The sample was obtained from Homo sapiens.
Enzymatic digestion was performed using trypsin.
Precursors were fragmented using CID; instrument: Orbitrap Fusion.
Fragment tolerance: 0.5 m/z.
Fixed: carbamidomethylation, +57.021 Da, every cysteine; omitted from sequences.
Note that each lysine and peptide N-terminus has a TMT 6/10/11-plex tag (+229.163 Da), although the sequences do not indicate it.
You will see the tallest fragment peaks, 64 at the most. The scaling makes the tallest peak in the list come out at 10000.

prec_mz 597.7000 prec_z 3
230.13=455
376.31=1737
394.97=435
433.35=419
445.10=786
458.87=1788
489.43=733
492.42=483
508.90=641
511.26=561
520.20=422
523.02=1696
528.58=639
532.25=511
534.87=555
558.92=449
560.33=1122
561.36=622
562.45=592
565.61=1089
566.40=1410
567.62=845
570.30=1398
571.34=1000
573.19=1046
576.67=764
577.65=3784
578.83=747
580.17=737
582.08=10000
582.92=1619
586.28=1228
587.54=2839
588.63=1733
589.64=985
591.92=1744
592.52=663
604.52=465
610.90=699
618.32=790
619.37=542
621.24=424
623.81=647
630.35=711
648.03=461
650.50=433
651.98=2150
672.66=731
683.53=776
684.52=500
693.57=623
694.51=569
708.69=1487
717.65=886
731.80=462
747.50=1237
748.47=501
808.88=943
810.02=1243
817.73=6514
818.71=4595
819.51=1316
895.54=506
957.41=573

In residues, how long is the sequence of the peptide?
9 residues long.

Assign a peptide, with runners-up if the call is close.
KLSEQEELK - very high, 99%

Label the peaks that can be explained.
| m/z | ion |
|---|---|
| 587.54 | b1 or b6²⁺ |
| 651.98 | b7²⁺ |
| 458.87 | b4²⁺ |
| 591.92 | p-H2O³⁺ |
| 376.31 | y1 |
| 523.02 | b5²⁺ |
| 708.69 | b8²⁺ |
| 747.50 | y4 |
| 618.32 | y3 |
| 683.53 | b2-NH3 |
| 489.43 | y2 |
| 748.47 | y4 isotope |

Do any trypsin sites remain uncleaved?
Missed cleavage count: 1; located after K1.